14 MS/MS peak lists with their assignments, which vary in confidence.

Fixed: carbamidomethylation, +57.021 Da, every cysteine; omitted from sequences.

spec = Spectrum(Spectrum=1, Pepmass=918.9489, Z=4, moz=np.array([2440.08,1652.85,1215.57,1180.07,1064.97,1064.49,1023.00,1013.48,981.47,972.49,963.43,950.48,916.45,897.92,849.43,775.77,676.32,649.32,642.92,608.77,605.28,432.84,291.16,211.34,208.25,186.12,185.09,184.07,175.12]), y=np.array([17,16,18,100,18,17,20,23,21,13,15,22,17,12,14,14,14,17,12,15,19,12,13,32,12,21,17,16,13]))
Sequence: NVLSDSRPASSSRPGASTATTISDVFSGTFAGAGESGK
Confidence: 60%
Annotated peaks: b24++ (1180.07), b21-H2O++ (1013.48), y11 (981.47), a2 (186.12), y7 (605.28), y13 (1215.57), y19++ (916.45), y11-H2O (963.43), y8 (676.32), y3 (291.16)

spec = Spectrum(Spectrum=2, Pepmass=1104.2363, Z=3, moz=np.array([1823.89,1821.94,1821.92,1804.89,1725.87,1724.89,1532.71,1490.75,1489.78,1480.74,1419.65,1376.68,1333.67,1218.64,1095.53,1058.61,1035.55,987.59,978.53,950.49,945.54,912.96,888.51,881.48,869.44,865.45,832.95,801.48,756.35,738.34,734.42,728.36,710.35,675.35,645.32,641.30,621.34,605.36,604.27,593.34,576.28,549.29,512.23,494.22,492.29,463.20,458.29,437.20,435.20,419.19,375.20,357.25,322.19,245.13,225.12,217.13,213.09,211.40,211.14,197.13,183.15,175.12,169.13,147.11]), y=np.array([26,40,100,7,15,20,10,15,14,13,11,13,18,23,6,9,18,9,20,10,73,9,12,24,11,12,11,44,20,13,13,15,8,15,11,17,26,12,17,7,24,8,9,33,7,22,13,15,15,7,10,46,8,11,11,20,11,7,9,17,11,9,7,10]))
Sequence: (-17.03)-QIETGPFLEAVAHLPPFFDCLGSPVFTPIK
Confidence: 99%
Precursor error: +2.6 ppm
Species: Cricetulus griseus
Residues whose order the peaks leave open: Q1-I2, E3-G5, P6-F7, E9-H13, P15-F17, P24-V25, P28-I29
Annotated peaks: y16 (1821.92), y9 (945.54), y3 (357.25), y7 (801.48), b5-H2O (494.22), y11 (1218.64), b7 (756.35), internal PF-CO (217.13), y12 (1333.67), a2 (197.13), internal PPFFD (604.27), b4-H2O (437.20), a7 (728.36), b14 (1489.78), b13 (1376.68), b7-H2O (738.34), y4 (458.29), y13 (1480.74), y5 (605.36), y8 (888.51), internal PF (245.13), b2 (225.12), b8 (869.44), internal LP-CO (183.15), y1 (147.11), y10 (1058.61), internal LP (211.14), b5 (512.23), internal AHL (322.19), y16-NH3 (1804.89)

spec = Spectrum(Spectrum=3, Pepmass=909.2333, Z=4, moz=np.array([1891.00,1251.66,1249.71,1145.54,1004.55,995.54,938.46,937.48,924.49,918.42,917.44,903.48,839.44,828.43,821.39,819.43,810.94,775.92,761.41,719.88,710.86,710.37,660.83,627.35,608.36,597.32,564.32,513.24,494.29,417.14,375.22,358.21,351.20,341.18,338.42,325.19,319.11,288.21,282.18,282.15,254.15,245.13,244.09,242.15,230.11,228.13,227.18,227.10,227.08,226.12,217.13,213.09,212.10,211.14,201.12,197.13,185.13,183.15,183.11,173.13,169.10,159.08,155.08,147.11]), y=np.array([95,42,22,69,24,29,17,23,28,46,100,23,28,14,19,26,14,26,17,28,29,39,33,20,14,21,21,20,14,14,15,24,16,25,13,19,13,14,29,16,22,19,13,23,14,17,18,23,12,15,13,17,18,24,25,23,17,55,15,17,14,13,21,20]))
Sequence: GDVREPFHSILSVLSGLTVPIASIDIPSGWDVEK
Confidence: 90%
Precursor error: -1.4 ppm
Residues whose order the peaks leave open: G1-S9, S12-L14, G16-V19, P20-I24, D25-I26, P27-D31, V32-E33
Annotated peaks: y8 (917.44), b18-H2O (1891.00), y10 (1145.54), b11 (1251.66), b13-H2O++ (710.37), b12-H2O++ (660.83), internal PIA (282.18), b13-NH3++ (710.86), b19-H2O++ (995.54), b16-NH3++ (839.44), b15++ (819.43), b14++ (775.92), b19++ (1004.55), internal PIASID (597.32), y1 (147.11), b9++ (513.24), y3 (375.22)

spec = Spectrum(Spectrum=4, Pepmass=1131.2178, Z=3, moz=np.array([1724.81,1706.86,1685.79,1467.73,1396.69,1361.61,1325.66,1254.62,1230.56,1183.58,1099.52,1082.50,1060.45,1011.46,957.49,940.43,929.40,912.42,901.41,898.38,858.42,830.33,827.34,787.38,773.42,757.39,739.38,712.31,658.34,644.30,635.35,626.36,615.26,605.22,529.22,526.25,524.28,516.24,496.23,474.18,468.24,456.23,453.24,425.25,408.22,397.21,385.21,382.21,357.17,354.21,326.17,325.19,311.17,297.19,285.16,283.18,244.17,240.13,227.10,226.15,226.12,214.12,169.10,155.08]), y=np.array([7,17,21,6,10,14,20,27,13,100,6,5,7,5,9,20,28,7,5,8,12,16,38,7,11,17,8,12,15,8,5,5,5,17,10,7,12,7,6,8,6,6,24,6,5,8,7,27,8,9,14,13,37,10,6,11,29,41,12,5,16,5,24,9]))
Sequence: IQDVGLMPMGGMMPGAVPAAAAAAPEVAEGEDIPK
Confidence: 99%
Precursor error: -0.5 ppm
Residues whose order the peaks leave open: I1-D3, V4-M7, P8-G11, P14-V17, P18-A20, P25-E26, G30-I33, P34-K35
Annotated peaks: y11 (1183.58), internal PAA (240.13), internal PAAA (311.17), y2 (244.17), y12 (1254.62), internal PAAAA (382.21), internal PAAAAA (453.24), b17 (1685.79), y13 (1325.66), b7 (757.39), internal PMGGMM (605.22), y18 (1706.86), internal PGA (226.12), y6 (658.34), internal PEV (326.17), b13 (1361.61), internal PGAV (325.19), b12 (1230.56), y8 (858.42), y14 (1396.69), y9 (957.49), b3 (357.17), internal PMGGM (474.18), b7-H2O (739.38), internal APEV (397.21), internal PEVAE (526.25), internal DVGL (385.21), y7 (787.38), internal AAAA (285.16), b11 (1099.52), y15 (1467.73), y2-H2O (226.15), b11-NH3 (1082.50), internal AAA (214.12)

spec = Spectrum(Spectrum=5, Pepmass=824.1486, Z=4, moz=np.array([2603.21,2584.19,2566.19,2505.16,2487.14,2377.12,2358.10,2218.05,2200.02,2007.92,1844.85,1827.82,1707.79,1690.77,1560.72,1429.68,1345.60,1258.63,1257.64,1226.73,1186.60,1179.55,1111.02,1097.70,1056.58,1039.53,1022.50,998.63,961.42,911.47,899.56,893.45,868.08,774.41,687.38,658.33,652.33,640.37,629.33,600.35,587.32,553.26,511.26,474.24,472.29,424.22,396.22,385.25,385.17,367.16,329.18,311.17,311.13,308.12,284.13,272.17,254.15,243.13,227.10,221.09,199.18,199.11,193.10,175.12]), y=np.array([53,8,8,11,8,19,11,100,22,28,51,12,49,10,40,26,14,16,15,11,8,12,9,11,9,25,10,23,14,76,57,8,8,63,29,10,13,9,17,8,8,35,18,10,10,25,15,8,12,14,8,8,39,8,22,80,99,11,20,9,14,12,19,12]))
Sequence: GTLIGYSPEGTPLYHFMGDAFQHSSQSIPR
Confidence: 99%
Precursor error: +1.3 ppm
Residues whose order the peaks leave open: G1-S7, E9-T11, P12-L13, G18-D19, S27-I28
Annotated peaks: y19 (2218.05), b3-H2O (254.15), y2 (272.17), y8 (911.47), y7 (774.41), y16 (1844.85), y15 (1707.79), y14 (1560.72), y6 (687.38), y17 (2007.92), y13 (1429.68), y9 (1039.53), y19-H2O (2200.02), internal PE (227.10), internal GY-CO (193.10), y9-H2O++ (511.26), y11++ (629.33), y11 (1257.64), internal PEGT (385.17), y1 (175.12), y16-NH3 (1827.82), internal TP (199.11), y21-H2O++ (1179.55), y21-H2O (2358.10), y22 (2505.16), y9-NH3 (1022.50), y4 (472.29), internal PLYHF (658.33), y15-NH3 (1690.77), internal GY (221.09), b6-H2O (587.32), y10 (1186.60), y8-H2O (893.45), internal GYS (308.12), y22-H2O (2487.14), internal QSI (329.18), internal QSI-H2O (311.17), y23+++ (868.08), y23-H2O (2584.19), y5 (600.35)

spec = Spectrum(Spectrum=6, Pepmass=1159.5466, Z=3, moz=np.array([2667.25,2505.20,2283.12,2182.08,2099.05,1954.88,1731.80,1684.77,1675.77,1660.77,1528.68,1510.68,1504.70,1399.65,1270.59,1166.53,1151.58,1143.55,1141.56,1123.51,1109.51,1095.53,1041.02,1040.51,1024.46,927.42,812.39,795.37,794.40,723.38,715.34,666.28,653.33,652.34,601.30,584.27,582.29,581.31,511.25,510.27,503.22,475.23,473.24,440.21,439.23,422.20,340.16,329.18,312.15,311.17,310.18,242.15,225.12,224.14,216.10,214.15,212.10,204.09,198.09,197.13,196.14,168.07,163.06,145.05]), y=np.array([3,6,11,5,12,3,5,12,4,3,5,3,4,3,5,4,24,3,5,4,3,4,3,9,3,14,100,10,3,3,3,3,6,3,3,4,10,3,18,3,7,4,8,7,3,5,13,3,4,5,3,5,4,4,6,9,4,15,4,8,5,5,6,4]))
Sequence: QLSQAAAAAATNHTADNGVGVEEETLDPNQYYK
Confidence: 99%
Precursor error: +1.5 ppm
Species: Cricetulus griseus
Residues whose order the peaks leave open: Q1-L2, A5-V19, G20-V21, Y32-K33
Annotated peaks: y6 (812.39), b5-NH3 (511.25), y7 (927.42), internal PNQ (340.16), y14 (1684.77), y6-NH3 (795.37), b6-NH3 (582.29), a2 (214.15), y8 (1040.51), y3 (473.24), internal PNQY (503.22), b4-NH3 (440.21), internal SQ (216.10), b7-NH3 (653.33), y12 (1528.68), y9 (1141.56), b3-H2O (311.17), b2 (242.15), y10 (1270.59), b18-H2O (1675.77), b2-NH3 (225.12), y4-NH3 (584.27), internal SQ-H2O (198.09), internal PN (212.10), b3-NH3 (312.15), b2-H2O (224.14), b4-H2O (439.23), b5-H2O (510.27), y11 (1399.65), y2 (310.18), y5 (715.34), y4 (601.30), b3 (329.18), b6-H2O (581.31), y29++ (1510.68), b7-H2O (652.34), b8-H2O (723.38)

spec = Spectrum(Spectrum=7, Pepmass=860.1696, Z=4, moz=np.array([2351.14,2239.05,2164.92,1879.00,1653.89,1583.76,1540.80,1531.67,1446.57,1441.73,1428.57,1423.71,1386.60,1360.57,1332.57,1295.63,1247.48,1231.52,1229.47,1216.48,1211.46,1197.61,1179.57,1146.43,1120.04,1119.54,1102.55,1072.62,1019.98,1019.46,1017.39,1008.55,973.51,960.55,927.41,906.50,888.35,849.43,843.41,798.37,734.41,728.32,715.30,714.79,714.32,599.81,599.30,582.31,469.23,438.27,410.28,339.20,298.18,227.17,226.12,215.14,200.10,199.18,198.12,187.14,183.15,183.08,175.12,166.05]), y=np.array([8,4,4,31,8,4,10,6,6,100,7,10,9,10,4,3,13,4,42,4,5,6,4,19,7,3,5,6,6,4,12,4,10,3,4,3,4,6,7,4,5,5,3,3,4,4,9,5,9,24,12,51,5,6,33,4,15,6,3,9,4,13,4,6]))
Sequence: AQPERTDECEETIPQLVPIEEIPNKENMK
Confidence: 90%
Precursor error: +0.1 ppm
Species: Cricetulus griseus
Residues whose order the peaks leave open: A1-Q2, P3-D7, C9-E10, E11-T12, P14-Q15, P18-E20, I22-K29
Annotated peaks: y12 (1441.73), internal IPQ (339.20), y16 (1879.00), internal PQLV (438.27), b2 (200.10), b2-NH3 (183.08), y12-H2O (1423.71), y13 (1540.80), y8 (973.51), internal PIEE (469.23), y14 (1653.89), b12-H2O (1428.57), y7-NH3 (843.41), b12 (1446.57), y9 (1102.55), internal PIEEI (582.31), internal PERTDE (728.32), b10 (1216.48), b8 (927.41), b7 (798.37), internal PNKENM (714.32), b12-H2O++ (714.79)

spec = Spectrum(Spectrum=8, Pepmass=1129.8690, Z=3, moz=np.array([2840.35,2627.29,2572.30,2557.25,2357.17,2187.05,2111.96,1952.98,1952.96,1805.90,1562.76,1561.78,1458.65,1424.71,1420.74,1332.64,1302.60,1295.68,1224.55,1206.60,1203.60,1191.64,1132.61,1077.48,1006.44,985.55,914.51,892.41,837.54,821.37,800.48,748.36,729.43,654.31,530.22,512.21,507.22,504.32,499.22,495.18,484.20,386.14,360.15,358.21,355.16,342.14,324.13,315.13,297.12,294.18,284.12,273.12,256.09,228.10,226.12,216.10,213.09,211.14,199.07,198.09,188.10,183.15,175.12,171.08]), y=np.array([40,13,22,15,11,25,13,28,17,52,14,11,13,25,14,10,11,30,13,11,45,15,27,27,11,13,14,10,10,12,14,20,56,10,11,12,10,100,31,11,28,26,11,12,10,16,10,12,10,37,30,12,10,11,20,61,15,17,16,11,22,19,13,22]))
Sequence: NTGSTSPDAAEVASFFPFHEYFANAPQPIFK
Confidence: 99%
Precursor error: -1.0 ppm
Residues whose order the peaks leave open: N1-T2, T5-S6, P7-A9, A10-E11, V12-A13, S14-F15, P17-F18, P26-Q27, P28-I29, F30-K31
Annotated peaks: y4 (504.32), b2 (216.10), y6 (729.43), y15 (1805.90), y25 (2840.35), y2 (294.18), y11 (1295.68), internal PDA (284.12), y16 (1952.98), internal PDAAE (484.20), y10 (1132.61), y12 (1424.71), y18 (2187.05), a2 (188.10), internal PQ (226.12), internal PI-CO (183.15), internal PI (211.14), b2-NH3 (199.07), b4-H2O (342.14), internal PD (213.09), y22 (2557.25), y8 (914.51), y7 (800.48), y9 (985.55), b3 (273.12), internal PIF (358.21), b2-H2O (198.09), b6-H2O (530.22), y20 (2357.17), y13 (1561.78), b4 (360.15), internal PDAA (355.16), b3-NH3 (256.09)

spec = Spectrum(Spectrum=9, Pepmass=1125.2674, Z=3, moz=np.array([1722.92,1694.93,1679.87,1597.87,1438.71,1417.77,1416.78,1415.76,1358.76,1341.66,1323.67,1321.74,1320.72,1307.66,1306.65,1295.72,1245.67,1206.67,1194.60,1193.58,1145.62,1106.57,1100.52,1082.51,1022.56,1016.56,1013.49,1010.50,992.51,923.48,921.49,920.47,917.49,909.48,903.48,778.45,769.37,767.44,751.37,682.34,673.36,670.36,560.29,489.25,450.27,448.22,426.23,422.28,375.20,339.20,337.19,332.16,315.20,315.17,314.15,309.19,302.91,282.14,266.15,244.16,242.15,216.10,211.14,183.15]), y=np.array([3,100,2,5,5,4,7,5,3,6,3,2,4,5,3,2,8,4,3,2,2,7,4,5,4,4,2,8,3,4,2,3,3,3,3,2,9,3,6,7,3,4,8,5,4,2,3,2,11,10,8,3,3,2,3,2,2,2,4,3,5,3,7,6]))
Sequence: LQPPSGTELSPFSPIQPPAAITQVMLLANPMK
Confidence: 98%
Precursor error: -0.6 ppm
Residues whose order the peaks leave open: L1-Q2, P4-L9, P11-S13, I15-Q16, P18-A20, T22-Q23, M25-L26, P30-K32
Annotated peaks: y16 (1694.93), y3 (375.20), b3 (339.20), b10 (1010.50), y11 (1245.67), y5 (560.29), y6++ (337.19), internal PI (211.14), internal PI-CO (183.15), b13 (1341.66), y15 (1597.87), b14 (1438.71), b2 (242.15), y4 (489.25), internal PPA (266.15), y9 (1016.56), internal PPAAI (450.27), y27-NH3++ (1417.77), b9 (923.48), internal PFSPIQ (670.36), y6 (673.36), internal SPIQ (426.23), y8 (917.49), b10-H2O (992.51), y12 (1358.76), b13-H2O (1323.67), internal SPF-H2O (314.15), internal SPF (332.16), y17-NH3++ (903.48), b16 (1679.87), internal PPS (282.14)

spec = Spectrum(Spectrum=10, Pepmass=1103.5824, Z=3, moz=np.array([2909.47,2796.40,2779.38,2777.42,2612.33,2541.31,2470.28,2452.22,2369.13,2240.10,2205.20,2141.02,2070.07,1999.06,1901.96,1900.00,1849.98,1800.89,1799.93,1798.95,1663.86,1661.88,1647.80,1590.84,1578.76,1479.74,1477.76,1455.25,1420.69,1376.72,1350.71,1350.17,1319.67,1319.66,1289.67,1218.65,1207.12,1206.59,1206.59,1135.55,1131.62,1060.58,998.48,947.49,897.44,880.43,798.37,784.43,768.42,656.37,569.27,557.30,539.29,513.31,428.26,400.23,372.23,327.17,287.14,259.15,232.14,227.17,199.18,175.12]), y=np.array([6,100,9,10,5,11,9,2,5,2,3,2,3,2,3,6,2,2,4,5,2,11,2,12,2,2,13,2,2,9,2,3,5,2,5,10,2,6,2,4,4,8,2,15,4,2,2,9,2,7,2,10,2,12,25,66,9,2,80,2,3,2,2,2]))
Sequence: (+42.01)-MLLLPSAAGGQGTAVTHALTSASALYQVEPVGR
Confidence: 99%
Precursor error: +0.6 ppm
Species: Cricetulus griseus
Residues whose order the peaks leave open: M1-L2, G10-A14, P30-V31
Annotated peaks: y29 (2796.40), b2 (287.14), b3 (400.23), y4 (428.26), y8 (947.49), y14 (1477.76), y15 (1590.84), b4 (513.31), y26 (2541.31), y16 (1661.88), y11 (1218.65), y5 (557.30), y13 (1376.72), y7 (784.43), a3 (372.23), y25 (2470.28), y29-NH3 (2779.38), y9 (1060.58), y6 (656.37), y18 (1900.00), y30 (2909.47), y12 (1289.67), y27 (2612.33), y17 (1798.95), y10 (1131.62), y2 (232.14), y28++ (1350.17), y1 (175.12), internal LL (227.17), internal PSAA (327.17), internal LL-CO (199.18), y19 (1999.06), y30++ (1455.25), y24++ (1207.12), a2 (259.15), y5-H2O (539.29)

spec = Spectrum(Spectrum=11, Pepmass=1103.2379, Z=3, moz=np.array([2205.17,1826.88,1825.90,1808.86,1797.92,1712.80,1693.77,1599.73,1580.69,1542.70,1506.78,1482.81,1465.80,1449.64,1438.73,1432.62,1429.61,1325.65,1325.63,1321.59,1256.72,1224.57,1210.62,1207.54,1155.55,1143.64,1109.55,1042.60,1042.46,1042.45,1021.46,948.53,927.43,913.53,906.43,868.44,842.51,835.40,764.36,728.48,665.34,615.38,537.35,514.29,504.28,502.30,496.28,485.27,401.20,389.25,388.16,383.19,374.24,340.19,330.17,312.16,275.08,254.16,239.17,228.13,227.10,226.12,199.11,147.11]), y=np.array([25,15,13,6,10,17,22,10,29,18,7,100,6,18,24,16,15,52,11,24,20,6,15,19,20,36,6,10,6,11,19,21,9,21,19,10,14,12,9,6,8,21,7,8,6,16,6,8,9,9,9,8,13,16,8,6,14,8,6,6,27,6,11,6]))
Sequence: GLLPRPQADFDDLCNLPELTEANLLQNLK
Confidence: 99%
Precursor error: +0.0 ppm
Residues whose order the peaks leave open: G1-R5, P6-D9, F10-D11, C14-N15, P17-E18, N27-L28
Annotated peaks: y13 (1482.81), b12 (1325.65), y10 (1143.64), internal PE (227.10), b13 (1438.73), y5 (615.38), y8 (913.53), b9 (948.53), y11 (1256.72), b15 (1712.80), y4 (502.30), internal LPE (340.19), b11 (1210.62), y7 (842.51), internal CN (275.08), y3 (374.24), b16 (1825.90), internal PE-CO (199.11), y9 (1042.60), internal LCN (388.16), internal PR (254.16), y4-NH3 (485.27), internal PRPQAD (665.34), b5 (537.35), b16-NH3 (1808.86), y1 (147.11), y13-NH3 (1465.80), internal PQ (226.12), internal NL (228.13), y6 (728.48)

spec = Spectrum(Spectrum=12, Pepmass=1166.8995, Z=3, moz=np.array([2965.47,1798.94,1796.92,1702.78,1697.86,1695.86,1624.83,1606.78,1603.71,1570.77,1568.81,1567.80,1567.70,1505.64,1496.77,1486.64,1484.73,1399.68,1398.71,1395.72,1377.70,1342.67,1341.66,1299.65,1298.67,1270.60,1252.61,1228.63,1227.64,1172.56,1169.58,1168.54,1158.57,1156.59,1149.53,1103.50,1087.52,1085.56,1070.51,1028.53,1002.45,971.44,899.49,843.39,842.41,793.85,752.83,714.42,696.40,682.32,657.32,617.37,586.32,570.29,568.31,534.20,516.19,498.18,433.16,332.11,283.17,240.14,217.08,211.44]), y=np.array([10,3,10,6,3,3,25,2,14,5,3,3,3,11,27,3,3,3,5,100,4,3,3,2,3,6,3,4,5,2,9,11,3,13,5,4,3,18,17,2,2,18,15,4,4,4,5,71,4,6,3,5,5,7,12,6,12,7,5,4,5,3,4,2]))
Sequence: SEDTTPGKDATSGQEVVTAGATPAAAGEGQPPSTGKK
Confidence: 99%
Precursor error: +0.3 ppm
Residues whose order the peaks leave open: S1-E2, P6-A10, S12-E15, G29-Q30, P32-K37
Annotated peaks: y15 (1395.72), y7 (714.42), y16 (1496.77), y18 (1624.83), y11 (1085.56), y9 (899.49), b16 (1603.71), y12 (1156.59), internal PPSTGK (568.31), b5-H2O (516.19), y32 (2965.47), y20 (1796.92), y12-NH3++ (570.29), b5 (534.20), b17 (1702.78), y6 (617.37), b15++ (752.83), y13 (1227.64), b4 (433.16), internal PGK (283.17), y15-H2O (1377.70), y7-H2O (696.40), b11 (1103.50), b16-NH3++ (793.85), b17-NH3++ (843.39), b3 (332.11), b2 (217.08), y19 (1695.86), b15-H2O (1486.64), internal PAA (240.14), y17 iso1 (1568.81), y14 (1298.67), y17 (1567.80), b10 (1002.45), y10 (1028.53)

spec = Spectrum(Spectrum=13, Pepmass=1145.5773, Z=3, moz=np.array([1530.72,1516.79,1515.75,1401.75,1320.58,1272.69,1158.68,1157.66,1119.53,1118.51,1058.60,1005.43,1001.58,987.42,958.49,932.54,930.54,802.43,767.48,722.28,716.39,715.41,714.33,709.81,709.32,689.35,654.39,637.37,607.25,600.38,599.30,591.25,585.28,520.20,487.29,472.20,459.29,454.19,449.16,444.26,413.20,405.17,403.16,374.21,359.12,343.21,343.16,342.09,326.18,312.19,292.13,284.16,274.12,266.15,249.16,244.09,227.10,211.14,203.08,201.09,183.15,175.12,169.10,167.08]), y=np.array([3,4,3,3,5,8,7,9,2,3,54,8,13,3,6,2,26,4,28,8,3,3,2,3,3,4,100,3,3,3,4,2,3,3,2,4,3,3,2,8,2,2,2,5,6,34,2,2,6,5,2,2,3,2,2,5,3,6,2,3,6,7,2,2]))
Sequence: MAAEGFDPSVLSDPLYILDQDVGAYLPLTPAR
Confidence: 99%
Precursor error: -0.4 ppm
Species: Cricetulus griseus
Residues whose order the peaks leave open: M1-A2, G5-F6, P8-V10, S12-D13, P14-L15, Y16-Q20, P27-L28, P30-A31
Annotated peaks: y6 (654.39), y10 (1058.60), y3 (343.21), y7 (767.48), y8 (930.54), y9 (1001.58), y11 (1157.66), b10 (1005.43), y4 (444.26), b7 (722.28), y12 (1272.69), y1 (175.12), internal PL (211.14), internal PL-CO (183.15), y3-NH3 (326.18), internal DQD (359.12), internal PLY (374.21), internal DQ (244.09), b13 (1320.58), internal PLT (312.19), internal LDQD (472.20), internal PSVLSD (599.30), y28++ (1516.79), b15 (1530.72), b6 (607.25), b10-H2O (987.42), b3 (274.12), internal AE (201.09), b11 (1118.51), y6-NH3 (637.37), internal PSV-H2O (266.15), internal PLYI (487.29), b4 (403.16), internal PSV (284.16), b2 (203.08), internal GAY (292.13), internal EGFD (449.16), internal QDV (343.16), internal PA (169.10)

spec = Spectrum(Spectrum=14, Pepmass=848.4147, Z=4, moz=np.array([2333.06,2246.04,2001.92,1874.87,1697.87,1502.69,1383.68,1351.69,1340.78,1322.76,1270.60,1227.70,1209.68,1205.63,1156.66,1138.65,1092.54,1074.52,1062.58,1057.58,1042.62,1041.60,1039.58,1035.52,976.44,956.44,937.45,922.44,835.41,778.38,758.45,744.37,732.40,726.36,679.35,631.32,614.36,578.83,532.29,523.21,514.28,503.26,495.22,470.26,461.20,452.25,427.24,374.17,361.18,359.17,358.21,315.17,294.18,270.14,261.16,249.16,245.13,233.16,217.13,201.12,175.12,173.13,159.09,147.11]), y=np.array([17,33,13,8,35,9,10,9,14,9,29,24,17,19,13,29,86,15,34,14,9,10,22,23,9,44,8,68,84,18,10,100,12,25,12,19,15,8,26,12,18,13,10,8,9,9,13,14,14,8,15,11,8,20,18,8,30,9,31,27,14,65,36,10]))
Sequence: SLSLNPFLWSPFESLCEIGEKPDPDHTFK
Confidence: 90%
Precursor error: +0.5 ppm
Residues whose order the peaks leave open: S1-L2, S3-W9, P11-F12, E13-E17, G19-K21, P22-D23, P24-D25, H26-T27
Annotated peaks: y6 (744.37), a2 (173.13), y8 (956.44), imm W (159.09), y19 (2246.04), y11 (1270.60), b2 (201.12), y4 (532.29), y6-H2O (726.36), b3-H2O (270.14), y4-H2O (514.28), y20 (2333.06), internal PFL (358.21), internal PFE (374.17), y17 (2001.92), internal SLN (315.17), y12 (1383.68), y1 (147.11), internal SPFE (461.20), y2 (294.18), internal NPF (359.17)

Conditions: Sample: Cricetulus griseus. The study asks why mutant Chinese hamster ovary cells (CHO-MG) take up less polyamine and resist the polyamine synthesis inhibitor MGBG. Label-free membrane proteomics compared four biological replicates each of wild-type CHO and CHO-MG cells, alongside genome sequencing and knockdown or complementation of ATP13A3. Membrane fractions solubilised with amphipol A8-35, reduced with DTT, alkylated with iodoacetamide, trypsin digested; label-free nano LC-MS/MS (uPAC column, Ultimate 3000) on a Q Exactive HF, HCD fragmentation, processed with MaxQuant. Digested with trypsin. Instrument used: Q Exactive HF. Fragments with a clear isotope pattern were recalculated as singly charged ions.